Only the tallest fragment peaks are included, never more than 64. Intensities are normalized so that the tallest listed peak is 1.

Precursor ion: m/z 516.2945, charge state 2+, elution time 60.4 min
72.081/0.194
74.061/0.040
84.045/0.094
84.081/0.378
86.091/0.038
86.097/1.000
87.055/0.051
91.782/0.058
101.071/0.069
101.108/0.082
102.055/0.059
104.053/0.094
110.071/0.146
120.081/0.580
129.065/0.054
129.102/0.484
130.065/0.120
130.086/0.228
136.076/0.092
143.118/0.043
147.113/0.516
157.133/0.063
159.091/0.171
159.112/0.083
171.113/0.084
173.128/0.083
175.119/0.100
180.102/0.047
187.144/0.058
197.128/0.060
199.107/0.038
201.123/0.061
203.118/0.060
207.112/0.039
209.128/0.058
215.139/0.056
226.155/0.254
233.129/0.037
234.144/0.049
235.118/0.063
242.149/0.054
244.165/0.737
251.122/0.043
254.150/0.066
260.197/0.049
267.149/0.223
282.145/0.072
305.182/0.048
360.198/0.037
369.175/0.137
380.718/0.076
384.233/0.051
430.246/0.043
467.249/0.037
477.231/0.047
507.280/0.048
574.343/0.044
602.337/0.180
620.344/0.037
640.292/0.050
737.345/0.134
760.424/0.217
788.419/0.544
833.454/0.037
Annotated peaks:
147.113,y1
244.165,y2
430.246,y3
384.233,b3
602.337,b5
788.419,b6
129.102,y1-H2O
130.086,y1-NH3
226.155,y2-H2O
574.343,a5
760.424,a6
507.280,parent-H2O++
84.081,imm(K-NH3)
86.097,imm(L/I)
87.055,imm(N)
101.108,imm(K)
120.081,imm(F)
159.091,imm(W)
Best hit: INRFAWPK - probable
Mods: none | Molecular formula: C50H74N14O10 | Error: +3.1 ppm | Explained intensity: 63% | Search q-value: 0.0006 | Observed mass: 1030.574 Da | Order not fixed by the main ion series: I1-R3, F4-A5

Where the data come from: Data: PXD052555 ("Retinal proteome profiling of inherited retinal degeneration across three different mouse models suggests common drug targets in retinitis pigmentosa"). Taxon: Mus musculus. Frozen retinas ground in liquid nitrogen, lysed in SDC buffer, reduced with TCEP, alkylated with chloroacetamide, digested with Lys-C and trypsin, desalted on C18; label-free DDA LC-MS/MS on Q Exactive, MaxQuant/MaxLFQ quantification. Conditions of this sample: material: retina; genotype: wild type; health: healthy; time: postnatal day 38; setting: dark rearing to postnatal day 28, then cyclic light rearing for 9 days; sex: female. Digestion protease: trypsin. The mass spectrometer used was Q Exactive, with HCD as the fragmentation method.